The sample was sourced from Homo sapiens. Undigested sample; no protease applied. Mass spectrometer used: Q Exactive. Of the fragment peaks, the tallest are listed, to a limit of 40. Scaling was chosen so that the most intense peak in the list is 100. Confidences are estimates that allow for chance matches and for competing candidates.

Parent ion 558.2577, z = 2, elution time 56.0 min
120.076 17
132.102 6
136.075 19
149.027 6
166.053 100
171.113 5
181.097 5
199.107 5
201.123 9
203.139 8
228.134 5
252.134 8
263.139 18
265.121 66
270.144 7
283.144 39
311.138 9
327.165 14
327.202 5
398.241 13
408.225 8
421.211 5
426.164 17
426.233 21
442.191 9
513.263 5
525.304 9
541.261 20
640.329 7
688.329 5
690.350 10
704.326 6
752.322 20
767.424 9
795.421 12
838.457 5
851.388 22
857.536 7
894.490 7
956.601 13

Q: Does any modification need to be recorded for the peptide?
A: Yes, record oxidation on M10.

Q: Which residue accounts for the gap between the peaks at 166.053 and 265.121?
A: Peak-to-peak difference 99.068; matches valine (V), residue mass 99.068.

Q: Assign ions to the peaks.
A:
166.05 y1 +M[+15.9949]
265.12 y2 +V
421.21 y4 +GV
690.35 y7 +PTA
311.14 b2 +FY
426.16 b3 +D
752.32 b7
851.39 b8 +V
201.12 y2-CH4SO
283.14 a2
171.11 internal-PT-CO
181.10 internal-PT-H2O
199.11 internal-PT
228.13 internal-AGV
252.13 internal-PTA-H2O
270.14 internal-PTA
327.17 internal-PTAG
327.20 internal-AGVV
426.23 internal-PTAGV
525.30 internal-PTAGVV
136.08 Imm-Y

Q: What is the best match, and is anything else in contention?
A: FYDPTAGVVM[+15.9949]
Conf.: near certain

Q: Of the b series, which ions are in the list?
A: b2, b3, b7 and b8.

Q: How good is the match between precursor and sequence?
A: The mass error is +0.3 ppm, as the calculated m/z is 558.2575.